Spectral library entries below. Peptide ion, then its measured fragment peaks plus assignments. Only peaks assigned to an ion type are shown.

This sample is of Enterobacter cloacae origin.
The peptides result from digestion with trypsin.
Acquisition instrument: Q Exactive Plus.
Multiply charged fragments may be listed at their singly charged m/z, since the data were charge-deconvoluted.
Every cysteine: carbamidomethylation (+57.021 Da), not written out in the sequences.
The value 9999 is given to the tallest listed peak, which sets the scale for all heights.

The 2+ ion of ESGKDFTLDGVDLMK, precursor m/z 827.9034
1) 120.081 = 1942 = Imm-F
2) 129.103 = 6254 = y1-H2O
3) 130.087 = 1158 = y1-NH3
4) 147.113 = 2429 = y1
5) 186.124 = 3044 = internal GK
6) 189.087 = 344 = a2
7) 272.124 = 565 = internal DGV
8) 273.156 = 523 = internal SGK
9) 278.153 = 2549 = y2
10) 384.189 = 433 = b4-H2O
11) 387.151 = 347 = internal DGVD
12) 391.239 = 1996 = y3
13) 499.215 = 2934 = b5-H2O
14) 506.267 = 1837 = y4
15) 517.225 = 1094 = b5
16) 605.331 = 334 = y5
17) 636.302 = 336 = a6
18) 646.288 = 651 = b6-H2O
19) 662.356 = 3840 = y6
20) 664.293 = 539 = b6
21) 747.339 = 425 = b7-H2O
22) 765.344 = 391 = b7
23) 777.383 = 2690 = y7
24) 860.423 = 682 = b8-H2O
25) 878.436 = 369 = b8
26) 890.469 = 2580 = y8
27) 975.451 = 1520 = b9-H2O
28) 991.516 = 3852 = y9
29) 1138.580 = 3835 = y10
30) 1246.569 = 1310 = b12-H2O
31) 1253.610 = 5771 = y11
32) 1264.586 = 1588 = b12
33) 1359.647 = 355 = b13-H2O
34) 1377.662 = 361 = b13
35) 1438.730 = 1531 = y13
36) 1525.748 = 755 = y14
37) 1654.796 = 9999 = prec
Conf.: near certain

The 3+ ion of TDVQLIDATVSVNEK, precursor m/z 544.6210
1) 129.102 = 3174 = y1-H2O
2) 130.086 = 999 = y1-NH3
3) 147.113 = 2632 = y1
4) 159.076 = 759 = internal DA-CO
5) 173.129 = 1816 = internal TV-CO
6) 187.071 = 632 = internal DA
7) 187.108 = 1115 = internal VS
8) 189.087 = 808 = a2
9) 199.181 = 2315 = internal LI-CO
10) 201.124 = 1660 = internal TV
11) 217.081 = 2441 = b2
12) 227.176 = 1143 = internal LI
13) 228.134 = 2727 = internal VQ
14) 229.119 = 1113 = internal ID
15) 276.157 = 1131 = y2
16) 301.153 = 672 = internal SVN
17) 316.151 = 796 = b3
18) 341.219 = 892 = internal VQL
19) 343.162 = 1037 = internal DVQ
20) 373.175 = 749 = y3-NH3
21) 390.198 = 3298 = y3
22) 444.212 = 2062 = b4
23) 456.245 = 712 = internal DVQL
24) 489.267 = 2182 = y4
25) 557.293 = 4255 = b5
26) 576.299 = 9999 = y5
27) 670.377 = 680 = b6
28) 675.369 = 5107 = y6
29) 758.411 = 1149 = y7-H2O
30) 768.385 = 970 = b7-NH3
31) 776.424 = 2658 = y7
32) 944.472 = 1293 = y9-H2O
33) 962.482 = 2497 = y9
Conf.: near certain